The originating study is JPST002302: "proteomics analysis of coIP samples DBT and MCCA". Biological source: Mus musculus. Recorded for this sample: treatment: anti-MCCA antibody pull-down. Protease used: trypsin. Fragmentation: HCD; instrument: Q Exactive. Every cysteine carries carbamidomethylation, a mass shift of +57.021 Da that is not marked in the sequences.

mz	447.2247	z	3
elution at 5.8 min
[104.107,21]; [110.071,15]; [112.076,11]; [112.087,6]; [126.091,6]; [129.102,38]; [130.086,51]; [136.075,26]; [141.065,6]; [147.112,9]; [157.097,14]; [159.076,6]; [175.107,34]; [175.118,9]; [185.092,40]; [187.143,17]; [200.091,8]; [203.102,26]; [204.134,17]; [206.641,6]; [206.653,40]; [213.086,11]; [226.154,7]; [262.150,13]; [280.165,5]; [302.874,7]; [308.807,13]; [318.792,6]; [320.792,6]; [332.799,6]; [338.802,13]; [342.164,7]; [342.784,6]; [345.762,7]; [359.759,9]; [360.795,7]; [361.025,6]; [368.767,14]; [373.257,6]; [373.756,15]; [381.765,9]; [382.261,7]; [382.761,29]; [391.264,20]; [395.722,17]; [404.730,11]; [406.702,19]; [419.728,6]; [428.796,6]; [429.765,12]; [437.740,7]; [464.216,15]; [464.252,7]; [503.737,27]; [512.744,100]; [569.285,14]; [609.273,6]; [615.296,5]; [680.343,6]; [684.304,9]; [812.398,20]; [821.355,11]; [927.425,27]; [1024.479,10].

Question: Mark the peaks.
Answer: 147.112 y1 +K | 204.134 y2 +G | 812.398 y7 | 406.702 y7++ | 927.425 y8 +D | 464.216 y8++ | 1024.479 y9 +P | 512.744 y9++ | 342.164 y9+++ | 569.285 y10++ +L | 203.102 b2 +TT | 129.102 y1-H2O | 130.086 y1-NH3 | 503.737 y9-H2O++ | 185.092 b2-H2O | 175.107 a2 | 213.086 int(PD) | 110.071 immonium H | 112.087 immonium R-NH3

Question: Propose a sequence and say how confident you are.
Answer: TTLPDGHREEGK [0.99]